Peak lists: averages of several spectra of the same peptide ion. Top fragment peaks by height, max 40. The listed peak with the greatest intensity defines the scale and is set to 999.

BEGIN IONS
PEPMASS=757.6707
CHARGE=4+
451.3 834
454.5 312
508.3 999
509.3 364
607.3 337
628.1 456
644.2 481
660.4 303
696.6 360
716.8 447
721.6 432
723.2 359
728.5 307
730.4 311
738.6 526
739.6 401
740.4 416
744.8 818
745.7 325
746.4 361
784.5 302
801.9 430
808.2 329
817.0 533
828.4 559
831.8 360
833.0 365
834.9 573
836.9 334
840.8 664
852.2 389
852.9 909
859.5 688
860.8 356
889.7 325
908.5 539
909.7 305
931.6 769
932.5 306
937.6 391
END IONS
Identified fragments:
* 451.3 = y1
* 508.3 = y2
* 509.3 = y2 M+1
* 607.3 = y3
* 817.0 = y13^2
* 931.6 = y16^2
Likeliest peptide: [iTRAQ8plex]-N[Deamidated]IWANDFAASLSTLQALEGIVGK[iTRAQ8plex], probability 35%; else [iTRAQ8plex]-NIWAN[Deamidated]DFAASLSTLQALEGIVGK[iTRAQ8plex], probability 30%; else [iTRAQ8plex]-NIWANDFAASLSTLQ[Deamidated]ALEGIVGK[iTRAQ8plex], probability 25%
The doubt is over which residue is modified.
Source protein: 5-methyltetrahydropteroyltriglutamate--homocysteine methyltransferase 1 (MS1, O50008)
Location: 297-319

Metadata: The sample material stems from Arabidopsis thaliana. MS/MS fragmentation: CID. Fragment masses are of low resolution, good to about 0.5 m/z.